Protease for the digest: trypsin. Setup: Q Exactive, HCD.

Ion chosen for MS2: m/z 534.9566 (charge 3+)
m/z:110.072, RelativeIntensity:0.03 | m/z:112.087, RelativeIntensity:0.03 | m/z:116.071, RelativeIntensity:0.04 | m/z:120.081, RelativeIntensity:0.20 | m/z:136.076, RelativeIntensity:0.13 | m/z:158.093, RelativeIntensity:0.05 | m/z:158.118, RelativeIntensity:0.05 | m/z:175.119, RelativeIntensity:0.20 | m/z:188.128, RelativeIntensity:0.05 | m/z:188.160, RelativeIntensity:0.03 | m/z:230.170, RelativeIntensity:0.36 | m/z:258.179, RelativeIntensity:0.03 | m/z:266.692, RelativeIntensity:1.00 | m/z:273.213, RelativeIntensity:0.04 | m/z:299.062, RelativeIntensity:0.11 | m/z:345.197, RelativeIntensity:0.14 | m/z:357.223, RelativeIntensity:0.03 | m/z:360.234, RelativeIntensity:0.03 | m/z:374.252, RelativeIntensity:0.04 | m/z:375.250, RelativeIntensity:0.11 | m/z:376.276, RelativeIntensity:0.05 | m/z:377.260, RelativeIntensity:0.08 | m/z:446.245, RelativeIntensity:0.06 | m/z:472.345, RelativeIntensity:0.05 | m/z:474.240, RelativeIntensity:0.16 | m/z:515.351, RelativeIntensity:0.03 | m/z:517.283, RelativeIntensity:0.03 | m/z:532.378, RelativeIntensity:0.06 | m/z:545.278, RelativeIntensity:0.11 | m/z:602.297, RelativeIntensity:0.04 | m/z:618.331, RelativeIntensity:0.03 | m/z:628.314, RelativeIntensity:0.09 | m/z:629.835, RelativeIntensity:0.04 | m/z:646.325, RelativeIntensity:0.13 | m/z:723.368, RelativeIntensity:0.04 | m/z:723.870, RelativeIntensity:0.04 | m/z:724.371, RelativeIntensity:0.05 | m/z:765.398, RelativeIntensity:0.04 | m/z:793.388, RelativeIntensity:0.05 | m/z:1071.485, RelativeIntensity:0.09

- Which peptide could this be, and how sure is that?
  [+229.1629]-DEATFYDK[+229.1629]R
Reliability: 0.99
Other candidates: none found

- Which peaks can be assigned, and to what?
  112.087 (imm. R-NH3), 120.081 (imm. F), 136.076 (imm. Y), 158.093 (y1-NH3), 175.119 (y1), 230.170 (tag ion), 258.179 (y2-NH3²⁺), 266.692 (y2²⁺), 345.197 (b1), 446.245 (a2), 474.240 (b2), 515.351 (y2-NH3), 517.283 (a3), 532.378 (y2), 545.278 (b3), 618.331 (a4), 628.314 (b4-H2O), 629.835 (y8²⁺), 646.325 (b4), 765.398 (a5), 793.388 (b5), 1071.485 (b7)